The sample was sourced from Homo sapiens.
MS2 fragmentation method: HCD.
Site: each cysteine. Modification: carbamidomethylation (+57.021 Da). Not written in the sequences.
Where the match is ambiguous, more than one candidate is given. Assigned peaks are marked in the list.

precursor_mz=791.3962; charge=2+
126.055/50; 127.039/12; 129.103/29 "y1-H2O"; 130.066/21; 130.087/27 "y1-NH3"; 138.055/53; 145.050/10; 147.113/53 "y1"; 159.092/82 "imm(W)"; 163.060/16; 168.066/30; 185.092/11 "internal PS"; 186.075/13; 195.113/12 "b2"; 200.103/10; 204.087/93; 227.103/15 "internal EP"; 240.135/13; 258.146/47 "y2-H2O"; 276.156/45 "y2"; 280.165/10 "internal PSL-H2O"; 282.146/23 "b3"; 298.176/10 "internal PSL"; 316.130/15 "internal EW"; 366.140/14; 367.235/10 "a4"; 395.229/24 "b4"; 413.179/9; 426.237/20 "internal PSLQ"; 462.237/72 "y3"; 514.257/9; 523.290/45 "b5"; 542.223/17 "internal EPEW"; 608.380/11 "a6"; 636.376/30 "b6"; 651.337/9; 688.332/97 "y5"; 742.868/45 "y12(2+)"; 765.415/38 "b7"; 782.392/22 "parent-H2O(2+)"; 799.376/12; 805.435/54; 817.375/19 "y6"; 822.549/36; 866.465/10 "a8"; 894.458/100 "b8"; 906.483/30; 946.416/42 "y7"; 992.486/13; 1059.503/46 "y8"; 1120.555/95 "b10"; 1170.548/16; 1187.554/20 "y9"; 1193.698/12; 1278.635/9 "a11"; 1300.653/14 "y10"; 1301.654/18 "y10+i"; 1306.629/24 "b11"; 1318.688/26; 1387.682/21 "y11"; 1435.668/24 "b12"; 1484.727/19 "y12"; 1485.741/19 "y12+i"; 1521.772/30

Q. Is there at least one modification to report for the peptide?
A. Nope.

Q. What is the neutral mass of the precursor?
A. It is 1580.778 Da, since (m/z − 1.00728) × 2 gives that value.

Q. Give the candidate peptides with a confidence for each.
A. PPSLQIEEPEWEK
Probability: 0.99

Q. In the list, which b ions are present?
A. b2, b3, b4, b5, b6, b7, b8, b10, b11 and b12.